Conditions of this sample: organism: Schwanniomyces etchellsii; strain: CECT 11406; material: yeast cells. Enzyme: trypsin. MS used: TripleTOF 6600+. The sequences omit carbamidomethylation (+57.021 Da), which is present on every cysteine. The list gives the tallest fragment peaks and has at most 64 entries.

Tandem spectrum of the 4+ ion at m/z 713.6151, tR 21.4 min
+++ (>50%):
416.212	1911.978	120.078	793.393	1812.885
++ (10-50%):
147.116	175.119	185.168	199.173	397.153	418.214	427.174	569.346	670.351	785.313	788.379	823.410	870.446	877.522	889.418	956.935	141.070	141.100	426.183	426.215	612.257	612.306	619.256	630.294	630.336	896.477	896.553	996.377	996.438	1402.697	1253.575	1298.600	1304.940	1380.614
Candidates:
- KGYYRLDKPYSEGSPAVFYTIPDGK (very likely, 90%)
Mass error: +3.0 ppm | Intensity explained: 31% | Neutral mass: 2850.431 Da | Order not fixed by the main ion series: K1-D7, K8-A16, T20-I21, P22-K25
Explained peaks: 416.212 = y4, 1911.978 = b17, 120.078 = F immonium, 793.393 = y7, 1812.885 = b16, 630.336 = y6, 896.477 = b7